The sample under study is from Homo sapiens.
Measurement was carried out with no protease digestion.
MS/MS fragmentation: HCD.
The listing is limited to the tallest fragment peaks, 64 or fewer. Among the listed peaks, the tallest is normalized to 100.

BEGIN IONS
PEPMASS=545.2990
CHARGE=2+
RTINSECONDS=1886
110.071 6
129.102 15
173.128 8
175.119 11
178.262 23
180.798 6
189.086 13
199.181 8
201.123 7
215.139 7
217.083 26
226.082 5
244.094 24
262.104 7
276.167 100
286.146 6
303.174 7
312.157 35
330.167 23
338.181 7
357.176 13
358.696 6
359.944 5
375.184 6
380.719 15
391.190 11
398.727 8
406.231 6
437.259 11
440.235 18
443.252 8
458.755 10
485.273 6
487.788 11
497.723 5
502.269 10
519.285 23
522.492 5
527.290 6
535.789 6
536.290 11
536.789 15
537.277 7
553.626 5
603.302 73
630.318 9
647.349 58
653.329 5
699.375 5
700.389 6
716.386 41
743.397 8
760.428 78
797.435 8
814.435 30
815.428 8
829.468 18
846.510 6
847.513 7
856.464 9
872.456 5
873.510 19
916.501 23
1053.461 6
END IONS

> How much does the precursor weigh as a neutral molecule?
1088.583 Da, found by subtracting 1.00728 from the m/z and multiplying the difference by 2.

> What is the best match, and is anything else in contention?
DTILQKDTR, probability 0.99

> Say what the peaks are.
y2 at 276.17 | y6 at 760.43 | y5 at 647.35 | b3-H2O at 312.16 | b7 at 814.44 | b2 at 217.08 | b3 at 330.17 | y4 at 519.29 | y7 at 873.51 | y6 2+ at 380.72 | precursor-NH3 2+ at 536.79 | a2 at 189.09 | y1 at 175.12 | y7 2+ at 437.26 | precursor-H2O 2+ at 536.29 | y8 2+ at 487.79 | y3 at 391.19 | y4-NH3 at 502.27 | y5-NH3 at 630.32 | y6-NH3 at 743.40 | b4 at 443.25 | internal TI at 215.14 | internal LQKD at 485.27